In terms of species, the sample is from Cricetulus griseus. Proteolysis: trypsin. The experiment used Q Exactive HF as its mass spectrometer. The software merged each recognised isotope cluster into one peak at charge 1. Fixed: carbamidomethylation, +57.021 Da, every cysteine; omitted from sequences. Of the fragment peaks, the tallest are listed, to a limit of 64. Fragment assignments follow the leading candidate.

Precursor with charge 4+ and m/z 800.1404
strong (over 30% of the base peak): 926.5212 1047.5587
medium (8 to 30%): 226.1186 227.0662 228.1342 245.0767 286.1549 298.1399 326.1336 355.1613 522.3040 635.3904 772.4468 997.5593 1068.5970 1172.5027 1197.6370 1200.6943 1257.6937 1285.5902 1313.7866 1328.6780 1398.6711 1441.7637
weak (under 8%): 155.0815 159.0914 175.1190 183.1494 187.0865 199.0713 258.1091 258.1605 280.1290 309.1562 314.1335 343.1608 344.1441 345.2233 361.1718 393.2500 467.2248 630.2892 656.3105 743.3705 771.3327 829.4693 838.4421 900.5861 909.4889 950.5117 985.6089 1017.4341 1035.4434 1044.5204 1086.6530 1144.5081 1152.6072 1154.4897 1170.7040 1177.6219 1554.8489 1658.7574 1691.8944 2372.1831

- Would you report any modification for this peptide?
  No, none to report.

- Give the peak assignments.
  155.0815 (PG internal) | 175.1190 (y_1) | 226.1186 (QP internal) | 227.0662 (b_2-18) | 228.1342 (VQ internal) | 245.0767 (b_2) | 258.1091 (GAE internal) | 326.1336 (b_3-18) | 343.1608 (DVQ internal) | 344.1441 (b_3) | 355.1613 (PGAE internal) | 522.3040 (y_4) | 635.3904 (y_5) | 772.4468 (y_6) | 829.4693 (y_7) | 909.4889 (y_8-17) | 926.5212 (y_8) | 997.5593 (y_9) | 1068.5970 (y_10) | 1197.6370 (y_11) | 1328.6780 (y_12) | 1441.7637 (y_13) | 1554.8489 (y_14) | 1691.8944 (y_15) | 2372.1831 (y_21)

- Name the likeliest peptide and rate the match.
  EDVQPGAEGMLDYTHILMEAAPGHLALYR, probability 99%

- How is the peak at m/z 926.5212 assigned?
  Peak m/z 926.5212 -> y_8: the last 8 residues (PGHLALYR), charge 1+.

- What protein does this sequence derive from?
  Mannosyltransferase (Alg12, A0A9J7GRB8), residues 484 to 512; the same sequence is also encoded elsewhere (other genes: 1).

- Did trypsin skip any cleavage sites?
  None were missed.

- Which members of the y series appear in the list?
  y1, y4, y5, y6, y7, y8, y9, y10, y11, y12, y13, y14, y15 and y21.